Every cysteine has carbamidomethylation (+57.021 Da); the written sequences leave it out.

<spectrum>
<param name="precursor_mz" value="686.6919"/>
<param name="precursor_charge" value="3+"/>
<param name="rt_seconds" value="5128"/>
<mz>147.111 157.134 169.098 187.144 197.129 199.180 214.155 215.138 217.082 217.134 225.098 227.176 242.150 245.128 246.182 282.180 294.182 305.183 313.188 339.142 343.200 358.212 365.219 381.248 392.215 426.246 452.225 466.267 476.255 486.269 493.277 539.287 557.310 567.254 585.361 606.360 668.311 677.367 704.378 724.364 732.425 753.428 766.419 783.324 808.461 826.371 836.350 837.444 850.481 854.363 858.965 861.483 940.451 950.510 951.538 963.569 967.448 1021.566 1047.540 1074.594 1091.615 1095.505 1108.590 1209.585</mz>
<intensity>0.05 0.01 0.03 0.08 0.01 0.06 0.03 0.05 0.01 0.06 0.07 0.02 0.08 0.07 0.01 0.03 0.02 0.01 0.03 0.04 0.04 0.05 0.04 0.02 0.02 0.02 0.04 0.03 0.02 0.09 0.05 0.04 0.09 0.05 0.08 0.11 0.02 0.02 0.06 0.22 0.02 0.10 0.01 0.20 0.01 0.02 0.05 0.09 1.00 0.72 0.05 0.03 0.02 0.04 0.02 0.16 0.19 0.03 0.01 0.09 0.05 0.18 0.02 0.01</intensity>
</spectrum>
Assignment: SHNIDTDALQLPFLQAFK - almost certain
Modified residues: none | Chemical formula: C94H144N24O28 | Calculated mass: 2057.0582 Da | Error: -2.1 ppm | Cleavages seen: 15 of 17 | Source protein: DUF8004 domain-containing protein (SMACR_00602, A0A8S8ZHC0) | Position in protein: 723-740 | Measured neutral mass: 2057.054 Da
Explained peaks:
  147.111 y1
  294.182 y2
  365.219 y3
  493.277 y4
  606.360 y5
  753.428 y6
  850.481 y7
  963.569 y8
  1091.615 y9
  225.098 b2
  339.142 b3
  452.225 b4
  567.254 b5
  783.324 b7
  854.363 b8
  967.448 b9
  1095.505 b10
  476.255 y4-NH3
  1074.594 y9-NH3
  836.350 b8-H2O
  826.371 a8
  214.155 LQ-CO internal
  217.082 DT internal
  217.134 PF-CO internal
  242.150 LQ internal
  245.128 PF internal
  313.188 ALQ internal
  358.212 LPF internal
  486.269 QLPF internal
  557.310 PFLQA internal
  704.378 PFLQAF internal

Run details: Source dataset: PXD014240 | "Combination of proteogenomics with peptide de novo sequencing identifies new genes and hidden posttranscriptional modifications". This one is from Sordaria macrospora. Sample details: strain: R19027 (wild type); genotype: wild type; genome: PRJNA391581; material: mycelium; time: 7 days; medium: BMM liquid medium; method: trypsin digestion, pH 8. Digestion of the proteins employed trypsin.